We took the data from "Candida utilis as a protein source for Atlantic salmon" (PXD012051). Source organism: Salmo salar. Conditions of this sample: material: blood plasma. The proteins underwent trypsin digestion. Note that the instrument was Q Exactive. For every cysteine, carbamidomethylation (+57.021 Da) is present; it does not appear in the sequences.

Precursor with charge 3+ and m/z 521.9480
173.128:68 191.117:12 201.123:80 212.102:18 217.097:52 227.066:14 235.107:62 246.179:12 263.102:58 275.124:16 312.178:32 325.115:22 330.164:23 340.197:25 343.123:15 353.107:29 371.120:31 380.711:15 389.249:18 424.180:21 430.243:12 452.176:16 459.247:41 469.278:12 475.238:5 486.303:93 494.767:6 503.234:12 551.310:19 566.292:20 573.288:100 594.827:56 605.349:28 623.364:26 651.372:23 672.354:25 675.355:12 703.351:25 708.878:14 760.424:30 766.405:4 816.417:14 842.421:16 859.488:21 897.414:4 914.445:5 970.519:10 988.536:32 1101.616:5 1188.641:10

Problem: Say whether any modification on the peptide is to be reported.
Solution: No reportable modification.

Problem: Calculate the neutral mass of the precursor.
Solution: It comes to 1562.822 Da, via (m/z − 1.00728) × 3.

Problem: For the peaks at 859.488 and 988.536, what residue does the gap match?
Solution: The residue matching the gap of 129.048 is glutamate (E), residue mass 129.043.

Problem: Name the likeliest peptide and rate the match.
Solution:
  FDISIEVHHPNKK	near certain, 99%

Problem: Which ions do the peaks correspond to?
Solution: a2 235.107; b2 263.102; internal SIE 330.164; internal PNK 340.197; y6 2+ 380.711; y3 389.249; y7 2+ 430.243; y4-NH3 469.278; y4 486.303; y8 2+ 494.767; internal EVHH 503.234; y9 2+ 551.310; y10 2+ 594.827; y5 623.364; y11 2+ 651.372; y12 2+ 708.878; y6 760.424; y7 859.488; y8-H2O 970.519; y8 988.536; y9 1101.616; y10 1188.641

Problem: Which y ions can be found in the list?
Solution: y3, y4, y5, y6, y7, y8, y9, y10, y11 and y12.

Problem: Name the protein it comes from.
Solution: Complement C5 isoform X1 (c5, A0A1S3PRG9), residues 1393 to 1405.